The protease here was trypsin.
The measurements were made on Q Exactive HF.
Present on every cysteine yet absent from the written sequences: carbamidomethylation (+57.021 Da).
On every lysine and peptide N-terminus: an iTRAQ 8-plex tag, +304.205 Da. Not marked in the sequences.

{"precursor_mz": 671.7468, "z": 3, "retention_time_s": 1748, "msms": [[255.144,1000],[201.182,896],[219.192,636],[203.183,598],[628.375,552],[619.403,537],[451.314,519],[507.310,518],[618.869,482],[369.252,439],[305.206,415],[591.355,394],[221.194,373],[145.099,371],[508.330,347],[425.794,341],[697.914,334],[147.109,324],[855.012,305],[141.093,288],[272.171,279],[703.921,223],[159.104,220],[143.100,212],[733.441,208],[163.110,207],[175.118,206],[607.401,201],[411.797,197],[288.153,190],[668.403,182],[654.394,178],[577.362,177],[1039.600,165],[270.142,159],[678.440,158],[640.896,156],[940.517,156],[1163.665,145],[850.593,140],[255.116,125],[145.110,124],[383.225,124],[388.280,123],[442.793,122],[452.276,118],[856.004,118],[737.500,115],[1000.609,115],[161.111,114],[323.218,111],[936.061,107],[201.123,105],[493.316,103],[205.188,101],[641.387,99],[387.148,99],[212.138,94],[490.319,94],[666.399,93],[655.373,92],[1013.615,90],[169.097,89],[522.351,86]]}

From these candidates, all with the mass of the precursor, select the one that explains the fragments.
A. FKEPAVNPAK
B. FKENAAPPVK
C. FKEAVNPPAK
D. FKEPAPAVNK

A fits best. A count of matched b and y ions gives 12 for A, 6 for B, 9 for C and 7 for D.

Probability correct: 99%
Matched peaks:
| m/z | ion |
|---|---|
| 442.793 | b2(2+) |
| 451.314 | y1 |
| 452.276 | b1 |
| 507.310 | b3(2+) |
| 522.351 | y2 |
| 591.355 | b5(2+) |
| 619.403 | y3 |
| 640.896 | b6(2+) |
| 697.914 | b7(2+) |
| 733.441 | y4 |
| 1000.609 | y7 |
| 1013.615 | b3 |